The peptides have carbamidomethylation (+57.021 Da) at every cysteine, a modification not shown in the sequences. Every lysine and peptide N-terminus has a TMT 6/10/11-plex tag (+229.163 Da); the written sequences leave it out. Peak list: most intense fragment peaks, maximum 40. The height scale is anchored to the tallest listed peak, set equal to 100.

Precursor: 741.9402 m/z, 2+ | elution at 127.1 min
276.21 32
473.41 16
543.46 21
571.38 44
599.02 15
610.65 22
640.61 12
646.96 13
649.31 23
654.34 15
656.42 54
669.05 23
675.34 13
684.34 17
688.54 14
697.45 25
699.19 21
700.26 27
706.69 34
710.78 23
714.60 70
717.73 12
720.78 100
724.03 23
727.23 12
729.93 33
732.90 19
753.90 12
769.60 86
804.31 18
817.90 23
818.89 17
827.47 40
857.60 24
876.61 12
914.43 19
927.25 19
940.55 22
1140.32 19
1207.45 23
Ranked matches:
1. LTVLIPPEDTR, 99%
Modifications: only the fixed ones | Molecular formula: C64[13C]4H116N15[15N]O20 | Bonds covered: 4 of 10 | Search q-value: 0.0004 | Organism: Homo sapiens
Peak identities: 276.21 is y2; 714.60 is y6; 827.47 is y7; 940.55 is y8; 543.46 is b3; 656.42 is b4; 769.60 is b5; 697.45 is y6-NH3; 732.90 is parent-H2O²⁺

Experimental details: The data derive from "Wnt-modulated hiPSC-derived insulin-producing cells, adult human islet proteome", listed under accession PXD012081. In terms of species, the sample is from Homo sapiens. Sample details: run type: fraction series; material: hiPSC-derived pancreatic endocrine cells and adult pancreatic islets (mixed in TMT pool); extract: basic pH reversed-phase peptide fraction. Digestion enzyme: trypsin. Instrument: Orbitrap Fusion; fragmentation: CID. Fragments were measured at unit resolution, so match them within 0.5 m/z.